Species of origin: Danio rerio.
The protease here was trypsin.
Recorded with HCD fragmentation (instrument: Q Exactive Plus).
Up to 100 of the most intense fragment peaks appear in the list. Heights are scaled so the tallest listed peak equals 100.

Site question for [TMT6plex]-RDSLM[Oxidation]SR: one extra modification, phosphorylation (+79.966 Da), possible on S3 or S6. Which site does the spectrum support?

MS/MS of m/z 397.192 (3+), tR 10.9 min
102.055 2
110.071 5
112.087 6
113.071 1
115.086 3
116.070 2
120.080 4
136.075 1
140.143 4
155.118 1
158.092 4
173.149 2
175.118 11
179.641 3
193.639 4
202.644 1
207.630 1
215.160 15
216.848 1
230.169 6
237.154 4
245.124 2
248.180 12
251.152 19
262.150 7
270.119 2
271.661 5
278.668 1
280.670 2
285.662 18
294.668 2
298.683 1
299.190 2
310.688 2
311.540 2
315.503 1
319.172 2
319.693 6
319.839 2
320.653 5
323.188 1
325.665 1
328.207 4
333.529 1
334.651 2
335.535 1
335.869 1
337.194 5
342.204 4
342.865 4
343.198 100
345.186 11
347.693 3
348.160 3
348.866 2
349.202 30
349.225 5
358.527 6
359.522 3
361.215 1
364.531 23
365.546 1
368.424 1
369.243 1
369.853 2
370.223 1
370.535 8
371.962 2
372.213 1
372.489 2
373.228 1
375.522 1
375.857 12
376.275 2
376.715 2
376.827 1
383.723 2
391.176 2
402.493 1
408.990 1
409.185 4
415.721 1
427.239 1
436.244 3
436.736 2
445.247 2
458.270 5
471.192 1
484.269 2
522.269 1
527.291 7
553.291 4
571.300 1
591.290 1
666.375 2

The signal assigned to y2 at 262.150, b3(2+) at 334.651 and y3 at 409.185 is compatible with S3 and not with S6. The site is S3, that is, [TMT6plex]-RDS[Phospho]LM[Oxidation]SR.

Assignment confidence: 99%
Fragment ions: 175.118: y1 +R | 262.150: y2 +S | 409.185: y3 +M[Oxidation] | 522.269: y4 +L | 193.639: b1(2+) +[TMT6plex]-R | 251.152: b2(2+) +D | 334.651: b3(2+) +S[Phospho] | 158.092: y1-NH3 | 245.124: y2-NH3 | 345.186: y3-CH4SO | 391.176: y3-H2O | 458.270: y4-CH4SO | 591.290: y5-H3PO4 | 484.269: b2-NH3 | 285.662: b3-H3PO4(2+) | 342.204: b4-H3PO4(2+) | 415.721: b5-H3PO4(2+) | 364.531: p-H3PO4(3+) | 375.857: p-CH4SO(3+) | 348.160: internal-LM[Oxidation]S | 112.087: imm(R-NH3) | 230.169: intact tag